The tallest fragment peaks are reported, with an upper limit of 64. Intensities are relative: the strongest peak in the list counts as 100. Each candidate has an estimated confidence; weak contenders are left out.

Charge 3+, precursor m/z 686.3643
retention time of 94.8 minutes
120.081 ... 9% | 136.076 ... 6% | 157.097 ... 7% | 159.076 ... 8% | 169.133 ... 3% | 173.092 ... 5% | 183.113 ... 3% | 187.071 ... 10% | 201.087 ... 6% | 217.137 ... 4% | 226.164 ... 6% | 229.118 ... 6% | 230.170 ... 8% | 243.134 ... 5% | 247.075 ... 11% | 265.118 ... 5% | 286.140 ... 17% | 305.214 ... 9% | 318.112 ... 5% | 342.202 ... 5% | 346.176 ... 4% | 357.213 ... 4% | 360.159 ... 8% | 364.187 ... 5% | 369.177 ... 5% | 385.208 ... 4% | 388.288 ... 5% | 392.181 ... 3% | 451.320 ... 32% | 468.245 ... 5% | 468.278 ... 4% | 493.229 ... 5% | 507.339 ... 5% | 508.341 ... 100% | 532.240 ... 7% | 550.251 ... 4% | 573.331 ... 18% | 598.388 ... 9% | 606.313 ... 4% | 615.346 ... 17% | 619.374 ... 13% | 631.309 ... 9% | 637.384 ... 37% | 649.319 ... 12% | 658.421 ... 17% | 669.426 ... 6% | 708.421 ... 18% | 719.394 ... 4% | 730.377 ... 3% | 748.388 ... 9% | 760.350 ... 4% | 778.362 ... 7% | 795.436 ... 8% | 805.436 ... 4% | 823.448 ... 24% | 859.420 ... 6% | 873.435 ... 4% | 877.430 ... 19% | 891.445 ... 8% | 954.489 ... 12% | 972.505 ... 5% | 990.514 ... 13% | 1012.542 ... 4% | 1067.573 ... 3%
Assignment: VGEVTYVELLMDAEGK(tmtpro)
Estimated probability: 99%
PTMs: a TMTpro tag on K16
Calculated monoisotopic mass: 2056.0723 Da
Mass error: -0.6 ppm
Protein match: Heterogeneous nuclear ribonucleoprotein M (Hnrnpm, Q62826)
Precursor neutral mass: 2056.071 Da
Ions assigned:
120.081 ... 9% "n/a" | 136.076 ... 6% "imm. Y" | 157.097 ... 7% "b2" | 159.076 ... 8% "int GE-CO" | 169.133 ... 3% "n/a" | 173.092 ... 5% "int AE-CO" | 183.113 ... 3% "n/a" | 187.071 ... 10% "int GE" | 201.087 ... 6% "int AE" | 217.137 ... 4% "n/a" | 226.164 ... 6% "y1²⁺" | 229.118 ... 6% "int EV" | 230.170 ... 8% "n/a" | 243.134 ... 5% "int EL" | 247.075 ... 11% "int MD" | 265.118 ... 5% "int TY" | 286.140 ... 17% "b3" | 305.214 ... 9% "tag ion" | 318.112 ... 5% "int MDA" | 342.202 ... 5% "int VEL" | 346.176 ... 4% "int VTY-H2O" | 357.213 ... 4% "a4" | 360.159 ... 8% "int LMD" | 364.187 ... 5% "int VTY" | 369.177 ... 5% "n/a" | 385.208 ... 4% "b4" | 388.288 ... 5% "n/a" | 392.181 ... 3% "int YVE" | 451.320 ... 32% "y1" | 468.245 ... 5% "b5-H2O" | 468.278 ... 4% "n/a" | 493.229 ... 5% "int EVTY" | 507.339 ... 5% "n/a" | 508.341 ... 100% "y2" | 532.240 ... 7% "n/a" | 550.251 ... 4% "n/a" | 573.331 ... 18% "n/a" | 598.388 ... 9% "n/a" | 606.313 ... 4% "n/a" | 615.346 ... 17% "n/a" | 619.374 ... 13% "y3-H2O" | 631.309 ... 9% "b6-H2O" | 637.384 ... 37% "y3" | 649.319 ... 12% "b6" | 658.421 ... 17% "n/a" | 669.426 ... 6% "n/a" | 708.421 ... 18% "y4" | 719.394 ... 4% "n/a" | 730.377 ... 3% "b7-H2O" | 748.388 ... 9% "b7" | 760.350 ... 4% "n/a" | 778.362 ... 7% "n/a" | 795.436 ... 8% "n/a" | 805.436 ... 4% "y5-H2O" | 823.448 ... 24% "y5" | 859.420 ... 6% "b8-H2O" | 873.435 ... 4% "n/a" | 877.430 ... 19% "b8" | 891.445 ... 8% "n/a" | 954.489 ... 12% "y6" | 972.505 ... 5% "b9-H2O" | 990.514 ... 13% "b9" | 1012.542 ... 4% "n/a" | 1067.573 ... 3% "y7"

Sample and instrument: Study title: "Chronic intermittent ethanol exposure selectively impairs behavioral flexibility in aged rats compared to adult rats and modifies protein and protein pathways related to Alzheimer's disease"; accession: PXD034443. The sample under study is from Rattus norvegicus. Conditions of this sample: material: hippocampus; time: young adult (8 weeks old at start); tmt mix: ethanol gavage and water gavage rats; fraction: 16. Peptides were produced with trypsin as the protease. The instrument in this experiment was Q Exactive HF.